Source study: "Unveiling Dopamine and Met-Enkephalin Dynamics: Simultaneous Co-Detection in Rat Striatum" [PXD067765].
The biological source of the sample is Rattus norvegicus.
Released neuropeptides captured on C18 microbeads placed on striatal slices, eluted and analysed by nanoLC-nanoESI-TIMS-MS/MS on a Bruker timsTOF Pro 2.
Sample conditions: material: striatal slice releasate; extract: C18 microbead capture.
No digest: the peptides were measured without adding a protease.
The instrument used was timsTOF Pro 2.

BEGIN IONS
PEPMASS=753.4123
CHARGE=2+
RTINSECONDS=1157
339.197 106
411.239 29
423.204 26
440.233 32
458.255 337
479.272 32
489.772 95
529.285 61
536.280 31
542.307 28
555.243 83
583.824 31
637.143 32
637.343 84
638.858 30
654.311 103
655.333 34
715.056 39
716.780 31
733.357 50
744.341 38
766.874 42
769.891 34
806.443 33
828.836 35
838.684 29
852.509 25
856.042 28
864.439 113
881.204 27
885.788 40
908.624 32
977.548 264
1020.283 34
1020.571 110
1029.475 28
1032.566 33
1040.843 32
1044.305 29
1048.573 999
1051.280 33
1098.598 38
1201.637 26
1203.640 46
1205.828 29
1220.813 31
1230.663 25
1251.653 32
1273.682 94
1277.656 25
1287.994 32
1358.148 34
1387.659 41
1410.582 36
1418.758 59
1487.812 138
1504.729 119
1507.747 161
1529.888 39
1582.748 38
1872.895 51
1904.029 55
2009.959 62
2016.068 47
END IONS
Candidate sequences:
1) RAPDDVPLLAPGALT (confidence 99%)
Elemental formula: C67H112N18O21
Theoretical neutral mass: 1504.8249 Da
Share of listed intensity explained: 54%
Bond coverage: 7 of 14
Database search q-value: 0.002
Precursor neutral mass: 1504.810 Da
Order taken from the database: R1-D4, P7-L8, P11-A13, L14-T15
Explained peaks: {"339.197": "int LAPG", "423.204": "b4-NH3", "440.233": "b4", "458.255": "y5", "529.285": "y6", "555.243": "b5", "637.343": "b13^2", "654.311": "b6", "733.357": "b7-H2O", "852.509": "y9", "864.439": "b8", "977.548": "b9", "1020.571": "a10", "1048.573": "b10", "1273.682": "b13"}